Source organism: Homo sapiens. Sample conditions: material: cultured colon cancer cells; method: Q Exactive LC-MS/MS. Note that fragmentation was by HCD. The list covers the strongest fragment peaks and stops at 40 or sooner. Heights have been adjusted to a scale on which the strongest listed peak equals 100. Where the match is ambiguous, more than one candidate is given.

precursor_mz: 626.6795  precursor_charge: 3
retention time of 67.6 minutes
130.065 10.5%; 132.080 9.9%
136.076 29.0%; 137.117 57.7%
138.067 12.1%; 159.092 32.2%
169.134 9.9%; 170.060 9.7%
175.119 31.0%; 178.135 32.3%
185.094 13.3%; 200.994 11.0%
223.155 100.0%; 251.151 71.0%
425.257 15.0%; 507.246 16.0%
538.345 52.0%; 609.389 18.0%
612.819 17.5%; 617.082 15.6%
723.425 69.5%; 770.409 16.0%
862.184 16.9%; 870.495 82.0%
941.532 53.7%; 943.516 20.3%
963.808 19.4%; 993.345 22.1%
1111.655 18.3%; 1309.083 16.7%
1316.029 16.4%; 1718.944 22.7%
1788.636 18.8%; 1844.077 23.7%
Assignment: HISWKDGLAFNALIHR (secure)
Mods: none; Formula: C87H132N26O21; Calculated mass: 1877.0060 Da; Precursor mass error: +5.7 ppm; Source protein: Alpha-actinin-4 (ACTN4, O43707); Protein positions: 189-204; Species: Homo sapiens; Stretches of unproven order: H1-I2, S3-L8, I14-H15
What each peak is:
130.065 10.5% ?; 132.080 9.9% ?
136.076 29.0% ?; 137.117 57.7% ?
138.067 12.1% ?; 159.092 32.2% W immonium
169.134 9.9% ?; 170.060 9.7% ?
175.119 31.0% y1; 178.135 32.3% ?
185.094 13.3% ?; 200.994 11.0% ?
223.155 100.0% a2; 251.151 71.0% b2
425.257 15.0% y3; 507.246 16.0% ?
538.345 52.0% y4; 609.389 18.0% y5
612.819 17.5% ?; 617.082 15.6% ?
723.425 69.5% y6; 770.409 16.0% ?
862.184 16.9% ?; 870.495 82.0% y7
941.532 53.7% y8; 943.516 20.3% ?
963.808 19.4% ?; 993.345 22.1% ?
1111.655 18.3% ?; 1309.083 16.7% ?
1316.029 16.4% ?; 1718.944 22.7% ?
1788.636 18.8% ?; 1844.077 23.7% ?